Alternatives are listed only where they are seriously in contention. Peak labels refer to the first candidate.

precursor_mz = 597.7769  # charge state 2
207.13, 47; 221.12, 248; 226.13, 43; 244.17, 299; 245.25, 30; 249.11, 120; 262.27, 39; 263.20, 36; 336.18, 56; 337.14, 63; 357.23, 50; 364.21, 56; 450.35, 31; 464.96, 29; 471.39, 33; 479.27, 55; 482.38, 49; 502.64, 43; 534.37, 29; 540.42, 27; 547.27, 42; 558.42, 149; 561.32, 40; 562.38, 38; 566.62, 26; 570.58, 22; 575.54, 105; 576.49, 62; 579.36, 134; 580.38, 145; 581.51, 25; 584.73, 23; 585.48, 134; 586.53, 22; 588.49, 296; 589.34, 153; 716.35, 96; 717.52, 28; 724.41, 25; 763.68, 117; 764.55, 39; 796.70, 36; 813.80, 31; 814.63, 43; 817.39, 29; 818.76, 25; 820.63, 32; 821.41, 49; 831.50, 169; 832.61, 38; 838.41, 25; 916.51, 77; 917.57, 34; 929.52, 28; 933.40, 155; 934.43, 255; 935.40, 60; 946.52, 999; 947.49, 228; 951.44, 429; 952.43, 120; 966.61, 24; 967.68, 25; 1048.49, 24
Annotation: {"244.17": "y2 +PK", "357.23": "y3 +I", "471.39": "y4 +N", "585.48": "y5 +N", "716.35": "y6 +M", "831.50": "y7 +D", "946.52": "y8 +D", "547.27": "y9++ +F", "249.11": "b2 +TF", "364.21": "b3 +D", "479.27": "b4 +D", "724.41": "b6 +MN", "838.41": "b7 +N", "951.44": "b8 +I", "1048.49": "b9 +P", "226.13": "y2-H2O", "929.52": "y8-NH3", "821.41": "b7-NH3", "933.40": "b8-H2O", "934.43": "b8-NH3", "221.12": "a2", "336.18": "a3", "586.53": "y5 13C", "717.52": "y6 13C", "832.61": "y7 13C", "935.40": "b8-NH3 13C", "947.49": "y8 13C", "952.43": "b8 13C"}
Peptide matches:
  TFDDMNNIPK (99%)
PTMs: none; Elemental formula: C51H79N13O18S; Share of listed intensity explained: 64%; Backbone bonds with an ion: 9 of 9; Protein: Probable dual-specificity RNA methyltransferase RlmN (rlmN, Q182S0); Position in protein: 43-52; Observed mass: 1193.539 Da; Stretches of unproven order: none

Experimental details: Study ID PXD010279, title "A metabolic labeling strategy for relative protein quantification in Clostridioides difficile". Origin (species): Clostridioides difficile 630. Digest: trypsin. For these measurements the instrument was LTQ Orbitrap Velos and fragmentation was done by CID. The fragment scans are low resolution (about ±0.5 m/z).